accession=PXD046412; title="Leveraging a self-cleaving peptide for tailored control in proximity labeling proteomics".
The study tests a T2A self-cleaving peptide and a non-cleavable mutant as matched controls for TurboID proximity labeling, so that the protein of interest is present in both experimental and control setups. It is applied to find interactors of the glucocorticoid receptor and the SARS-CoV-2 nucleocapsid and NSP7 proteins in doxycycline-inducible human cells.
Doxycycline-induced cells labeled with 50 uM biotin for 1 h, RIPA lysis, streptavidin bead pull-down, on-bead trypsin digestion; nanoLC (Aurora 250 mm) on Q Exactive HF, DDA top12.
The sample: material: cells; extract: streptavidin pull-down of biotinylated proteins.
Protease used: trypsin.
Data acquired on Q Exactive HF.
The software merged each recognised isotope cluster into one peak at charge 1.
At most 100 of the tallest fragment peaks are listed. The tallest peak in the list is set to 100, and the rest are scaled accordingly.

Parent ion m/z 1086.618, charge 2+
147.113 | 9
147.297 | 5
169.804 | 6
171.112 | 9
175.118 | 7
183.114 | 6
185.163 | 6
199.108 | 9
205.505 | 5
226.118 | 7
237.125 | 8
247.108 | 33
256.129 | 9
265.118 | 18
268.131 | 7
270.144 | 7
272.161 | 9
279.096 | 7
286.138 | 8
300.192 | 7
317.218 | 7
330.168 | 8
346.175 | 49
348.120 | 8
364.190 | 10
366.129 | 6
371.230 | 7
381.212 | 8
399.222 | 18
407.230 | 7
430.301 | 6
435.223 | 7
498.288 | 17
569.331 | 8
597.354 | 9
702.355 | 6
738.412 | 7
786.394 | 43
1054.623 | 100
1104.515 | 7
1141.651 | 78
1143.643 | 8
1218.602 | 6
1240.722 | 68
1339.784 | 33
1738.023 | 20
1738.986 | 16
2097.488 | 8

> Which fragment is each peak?
147.113 y1+ +K, 317.218 y3+ +GL, 430.301 y4+ +L, 1054.623 y10+, 1141.651 y11+ +S, 1240.722 y12+ +V, 1339.784 y13+ +V, 1738.023 y17+, 265.118 b2+ +YT, 364.190 b3+ +V, 435.223 b4+ +A, 300.192 y3-NH3+, 247.108 b2-H2O+, 346.175 b3-H2O+, 237.125 a2+, 407.230 a4+, 171.112 internal VA, 199.108 internal PT, 268.131 internal PTS-H2O, 270.144 internal APT, 272.161 internal TVA, 286.138 internal PTS, 399.222 internal PTSL, 498.288 internal PTSLV

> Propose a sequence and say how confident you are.
YTVAPTSLVVSPGQQTLLGLK
How sure: secure, 99%